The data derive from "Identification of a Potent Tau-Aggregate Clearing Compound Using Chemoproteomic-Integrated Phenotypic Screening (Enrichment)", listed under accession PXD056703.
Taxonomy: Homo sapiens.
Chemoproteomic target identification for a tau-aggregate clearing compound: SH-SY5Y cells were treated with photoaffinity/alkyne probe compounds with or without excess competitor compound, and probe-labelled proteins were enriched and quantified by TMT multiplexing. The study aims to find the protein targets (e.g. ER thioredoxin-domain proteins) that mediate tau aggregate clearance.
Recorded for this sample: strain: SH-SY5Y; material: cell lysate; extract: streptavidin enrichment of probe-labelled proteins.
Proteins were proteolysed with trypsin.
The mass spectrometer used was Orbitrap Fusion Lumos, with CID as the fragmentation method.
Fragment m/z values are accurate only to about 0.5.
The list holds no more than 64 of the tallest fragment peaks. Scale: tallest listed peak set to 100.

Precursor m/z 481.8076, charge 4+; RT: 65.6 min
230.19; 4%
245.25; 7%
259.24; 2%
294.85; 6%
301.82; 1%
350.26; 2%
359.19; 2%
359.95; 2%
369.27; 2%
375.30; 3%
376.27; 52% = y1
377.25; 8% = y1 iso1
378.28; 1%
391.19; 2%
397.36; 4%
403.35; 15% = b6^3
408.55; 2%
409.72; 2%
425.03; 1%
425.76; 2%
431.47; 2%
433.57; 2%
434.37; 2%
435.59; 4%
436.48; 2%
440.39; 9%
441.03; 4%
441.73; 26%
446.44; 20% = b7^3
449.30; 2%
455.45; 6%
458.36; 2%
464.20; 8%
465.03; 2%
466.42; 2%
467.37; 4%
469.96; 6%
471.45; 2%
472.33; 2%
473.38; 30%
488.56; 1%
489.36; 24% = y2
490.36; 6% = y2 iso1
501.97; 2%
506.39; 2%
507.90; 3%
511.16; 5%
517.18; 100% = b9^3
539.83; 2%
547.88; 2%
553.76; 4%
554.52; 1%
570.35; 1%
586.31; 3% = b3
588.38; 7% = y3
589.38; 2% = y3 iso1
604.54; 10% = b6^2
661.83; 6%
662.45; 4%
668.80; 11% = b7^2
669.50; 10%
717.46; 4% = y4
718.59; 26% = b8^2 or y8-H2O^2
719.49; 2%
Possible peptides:
1. K(+229.16)IDK(+229.16)YTEVLK(+229.16) (confidence 50%)
2. (+229.16)-KIDK(+229.16)YTEVLK(+229.16) (confidence 45%)
From protein: Large ribosomal subunit protein uL13 (RPL13A, P40429)
Species: Homo sapiens